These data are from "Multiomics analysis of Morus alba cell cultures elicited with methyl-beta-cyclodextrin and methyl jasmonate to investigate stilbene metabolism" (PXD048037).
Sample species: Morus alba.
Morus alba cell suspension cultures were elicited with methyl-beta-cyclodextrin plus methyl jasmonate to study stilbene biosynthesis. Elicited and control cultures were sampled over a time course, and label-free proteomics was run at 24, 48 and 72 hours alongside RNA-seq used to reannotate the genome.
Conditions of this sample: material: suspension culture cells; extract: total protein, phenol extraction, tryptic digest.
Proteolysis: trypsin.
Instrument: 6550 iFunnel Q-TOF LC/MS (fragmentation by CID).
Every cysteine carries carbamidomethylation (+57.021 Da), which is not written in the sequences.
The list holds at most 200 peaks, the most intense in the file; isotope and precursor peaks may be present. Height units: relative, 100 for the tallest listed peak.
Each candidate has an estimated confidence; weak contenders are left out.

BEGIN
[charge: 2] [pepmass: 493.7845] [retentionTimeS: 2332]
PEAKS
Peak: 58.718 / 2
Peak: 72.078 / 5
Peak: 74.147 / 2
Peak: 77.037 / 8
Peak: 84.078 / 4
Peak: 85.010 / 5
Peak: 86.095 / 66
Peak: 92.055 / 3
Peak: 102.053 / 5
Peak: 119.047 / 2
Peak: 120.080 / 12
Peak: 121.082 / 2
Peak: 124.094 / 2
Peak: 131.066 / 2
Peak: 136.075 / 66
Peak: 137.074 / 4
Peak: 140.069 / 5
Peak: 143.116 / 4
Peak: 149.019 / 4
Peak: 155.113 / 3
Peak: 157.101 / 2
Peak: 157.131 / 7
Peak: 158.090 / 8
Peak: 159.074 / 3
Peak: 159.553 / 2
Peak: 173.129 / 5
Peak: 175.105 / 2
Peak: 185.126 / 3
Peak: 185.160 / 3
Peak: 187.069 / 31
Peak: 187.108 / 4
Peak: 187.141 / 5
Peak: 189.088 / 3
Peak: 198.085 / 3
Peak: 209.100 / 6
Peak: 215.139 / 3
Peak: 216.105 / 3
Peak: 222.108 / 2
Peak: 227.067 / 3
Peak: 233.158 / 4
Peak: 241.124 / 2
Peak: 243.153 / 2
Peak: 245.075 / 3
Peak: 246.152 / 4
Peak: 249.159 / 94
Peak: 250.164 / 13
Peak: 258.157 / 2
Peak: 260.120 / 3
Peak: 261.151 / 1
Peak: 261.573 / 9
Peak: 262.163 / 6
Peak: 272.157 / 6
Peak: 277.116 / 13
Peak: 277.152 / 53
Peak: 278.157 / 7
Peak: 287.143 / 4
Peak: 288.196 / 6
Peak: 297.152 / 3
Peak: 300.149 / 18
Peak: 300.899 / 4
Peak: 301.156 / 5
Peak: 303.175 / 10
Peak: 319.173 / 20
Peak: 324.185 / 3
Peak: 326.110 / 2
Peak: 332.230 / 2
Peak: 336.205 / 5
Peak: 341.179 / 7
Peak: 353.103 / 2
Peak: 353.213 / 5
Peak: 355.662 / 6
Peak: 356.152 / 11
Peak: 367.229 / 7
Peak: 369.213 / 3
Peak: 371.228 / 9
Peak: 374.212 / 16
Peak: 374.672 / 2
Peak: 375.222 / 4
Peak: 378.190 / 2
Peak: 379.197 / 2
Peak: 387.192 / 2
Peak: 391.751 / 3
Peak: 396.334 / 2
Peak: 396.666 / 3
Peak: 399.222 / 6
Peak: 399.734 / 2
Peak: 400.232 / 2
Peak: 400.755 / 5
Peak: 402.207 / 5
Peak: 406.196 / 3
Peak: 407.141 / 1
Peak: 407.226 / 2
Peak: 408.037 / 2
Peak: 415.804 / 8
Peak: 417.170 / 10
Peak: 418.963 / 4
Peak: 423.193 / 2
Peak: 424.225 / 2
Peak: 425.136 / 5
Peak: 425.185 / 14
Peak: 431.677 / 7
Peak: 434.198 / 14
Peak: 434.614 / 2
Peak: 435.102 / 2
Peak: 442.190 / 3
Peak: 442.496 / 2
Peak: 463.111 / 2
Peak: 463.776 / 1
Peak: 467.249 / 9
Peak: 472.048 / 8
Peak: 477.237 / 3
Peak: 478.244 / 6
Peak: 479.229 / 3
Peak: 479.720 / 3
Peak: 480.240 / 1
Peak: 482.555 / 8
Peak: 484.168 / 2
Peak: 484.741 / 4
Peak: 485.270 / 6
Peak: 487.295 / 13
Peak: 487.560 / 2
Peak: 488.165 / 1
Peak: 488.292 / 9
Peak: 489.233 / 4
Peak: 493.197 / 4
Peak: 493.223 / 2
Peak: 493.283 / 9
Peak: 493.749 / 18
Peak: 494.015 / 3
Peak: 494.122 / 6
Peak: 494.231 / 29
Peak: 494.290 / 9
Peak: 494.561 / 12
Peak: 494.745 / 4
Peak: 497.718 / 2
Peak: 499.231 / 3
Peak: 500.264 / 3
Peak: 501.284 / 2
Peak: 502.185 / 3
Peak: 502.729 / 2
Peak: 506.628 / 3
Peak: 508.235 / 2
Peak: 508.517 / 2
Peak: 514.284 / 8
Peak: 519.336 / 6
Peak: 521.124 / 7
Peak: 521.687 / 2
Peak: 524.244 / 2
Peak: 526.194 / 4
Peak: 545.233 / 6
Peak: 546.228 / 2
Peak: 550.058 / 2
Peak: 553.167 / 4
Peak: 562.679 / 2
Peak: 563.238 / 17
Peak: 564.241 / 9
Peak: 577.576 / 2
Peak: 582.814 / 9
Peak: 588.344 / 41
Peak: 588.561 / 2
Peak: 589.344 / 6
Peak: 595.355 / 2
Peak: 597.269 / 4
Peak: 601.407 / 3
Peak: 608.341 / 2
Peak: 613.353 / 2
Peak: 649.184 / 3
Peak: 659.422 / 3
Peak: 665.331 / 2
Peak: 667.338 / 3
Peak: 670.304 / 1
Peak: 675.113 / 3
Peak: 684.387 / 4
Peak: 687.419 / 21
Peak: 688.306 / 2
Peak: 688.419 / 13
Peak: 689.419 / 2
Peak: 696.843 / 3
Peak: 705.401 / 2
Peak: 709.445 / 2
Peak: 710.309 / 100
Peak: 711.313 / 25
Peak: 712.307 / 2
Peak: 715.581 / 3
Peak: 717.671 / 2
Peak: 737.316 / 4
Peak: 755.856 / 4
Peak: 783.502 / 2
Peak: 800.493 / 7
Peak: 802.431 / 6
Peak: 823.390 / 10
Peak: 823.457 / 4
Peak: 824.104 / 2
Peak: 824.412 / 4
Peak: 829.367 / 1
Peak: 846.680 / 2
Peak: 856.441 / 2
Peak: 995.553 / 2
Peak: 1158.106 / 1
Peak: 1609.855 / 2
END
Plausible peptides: {"GEIVTLAQR": "high, 99%"}
Modified residues: none
Monoisotopic mass: 985.5556 Da
Precursor error: -1.2 ppm
Protein match: alanine transaminase (L484_017993, W9RA79)
Measured neutral mass: 985.554 Da
Annotated peaks: 72.078 -> immonium V, 86.095 -> immonium L/I, 102.053 -> immonium E, 158.090 -> y1-NH3, 159.074 -> a2, 187.069 -> b2, 272.157 -> a3, 300.149 -> b3, 301.156 -> b3 iso1, 303.175 -> y2, 371.228 -> a4, 374.212 -> y3, 391.751 -> y7-H2O++, 399.222 -> b4, 400.755 -> y7++, 485.270 -> parent-NH3++, 487.295 -> y4, 500.264 -> b5, 588.344 -> y5, 589.344 -> y5 iso1, 613.353 -> b6, 684.387 -> b7, 687.419 -> y6, 688.419 -> y6 iso1, 689.419 -> y6 iso2, 800.493 -> y7